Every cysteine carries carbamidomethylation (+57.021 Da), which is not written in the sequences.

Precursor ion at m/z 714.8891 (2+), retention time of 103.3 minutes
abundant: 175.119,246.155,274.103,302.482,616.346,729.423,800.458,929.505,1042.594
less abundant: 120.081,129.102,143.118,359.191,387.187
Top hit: TGDLLEALGLAEAR [very high, 99%]
PTMs: none
Measured neutral mass: 1427.764 Da
Assignments:
m/z 175.119: y1
m/z 246.155: y2
m/z 274.103: b3
m/z 359.191: a4
m/z 387.187: b4
m/z 616.346: y6
m/z 729.423: y7
m/z 800.458: y8
m/z 929.505: y9
m/z 1042.594: y10

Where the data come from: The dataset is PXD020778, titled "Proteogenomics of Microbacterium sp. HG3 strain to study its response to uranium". In terms of species, the sample is from Microbacterium sp. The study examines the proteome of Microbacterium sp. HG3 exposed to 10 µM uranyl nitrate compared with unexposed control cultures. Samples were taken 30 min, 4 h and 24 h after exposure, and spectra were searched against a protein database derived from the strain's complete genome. The sample: strain: HG3. Proteolysis: trypsin. Instrument: Q Exactive HF.